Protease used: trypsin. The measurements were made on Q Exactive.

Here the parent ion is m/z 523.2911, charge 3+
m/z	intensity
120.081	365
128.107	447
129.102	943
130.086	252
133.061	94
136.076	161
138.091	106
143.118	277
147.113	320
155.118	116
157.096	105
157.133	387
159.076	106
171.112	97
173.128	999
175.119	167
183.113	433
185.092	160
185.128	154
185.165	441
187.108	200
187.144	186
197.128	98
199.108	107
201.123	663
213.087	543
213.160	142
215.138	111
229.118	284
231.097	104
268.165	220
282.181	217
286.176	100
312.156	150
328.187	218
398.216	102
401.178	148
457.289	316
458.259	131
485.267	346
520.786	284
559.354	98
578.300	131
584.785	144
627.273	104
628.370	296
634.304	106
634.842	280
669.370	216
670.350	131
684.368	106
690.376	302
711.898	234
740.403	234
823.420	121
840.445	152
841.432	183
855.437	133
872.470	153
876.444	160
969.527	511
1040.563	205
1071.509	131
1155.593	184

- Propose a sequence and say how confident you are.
  VTVIDAPGHRDFIK
Chance of being right: 99%

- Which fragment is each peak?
  - 173.128: a2
- 129.102: y1-H2O
- 201.123: b2
- 969.527: y8
- 183.113: b2-H2O
- 120.081: imm(F)
- 485.267: y8(2+)
- 147.113: y1
- 520.786: y9(2+)
- 634.842: y11(2+)
- 130.086: y1-NH3
- 328.187: int(VID)
- 282.181: b3-H2O
- 1040.563: y9
- 1155.593: y10
- 872.470: y7
- 578.300: y10(2+)
- 684.368: y12(2+)

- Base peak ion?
  That's a2 at m/z 173.128, in other words the first 2 residues (VT), charge 1+, minus CO.